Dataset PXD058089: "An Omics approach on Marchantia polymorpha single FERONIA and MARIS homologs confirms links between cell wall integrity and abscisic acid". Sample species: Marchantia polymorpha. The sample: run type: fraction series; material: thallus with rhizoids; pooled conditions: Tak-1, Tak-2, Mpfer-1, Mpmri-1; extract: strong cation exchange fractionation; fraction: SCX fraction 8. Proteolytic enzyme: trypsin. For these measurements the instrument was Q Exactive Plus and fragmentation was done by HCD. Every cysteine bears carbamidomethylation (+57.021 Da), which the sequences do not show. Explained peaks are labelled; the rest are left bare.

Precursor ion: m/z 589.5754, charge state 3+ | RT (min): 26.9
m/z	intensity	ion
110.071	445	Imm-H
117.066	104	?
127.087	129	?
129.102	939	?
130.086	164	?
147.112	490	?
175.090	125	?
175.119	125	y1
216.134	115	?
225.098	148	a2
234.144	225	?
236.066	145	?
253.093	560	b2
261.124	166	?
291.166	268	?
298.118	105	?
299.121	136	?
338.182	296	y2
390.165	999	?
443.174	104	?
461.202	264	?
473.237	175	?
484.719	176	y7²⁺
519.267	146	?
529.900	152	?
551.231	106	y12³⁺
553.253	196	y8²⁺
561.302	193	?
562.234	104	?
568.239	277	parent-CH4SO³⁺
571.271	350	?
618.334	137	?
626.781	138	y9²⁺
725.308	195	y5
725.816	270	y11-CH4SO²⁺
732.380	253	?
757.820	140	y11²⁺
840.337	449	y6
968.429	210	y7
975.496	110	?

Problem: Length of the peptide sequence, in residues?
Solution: 13 residues.

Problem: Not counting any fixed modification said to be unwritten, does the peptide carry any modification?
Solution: Yes. Present: oxidation on M3.

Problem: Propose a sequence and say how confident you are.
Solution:
1. DHM(+15.99)DFHKDEEEYR | secure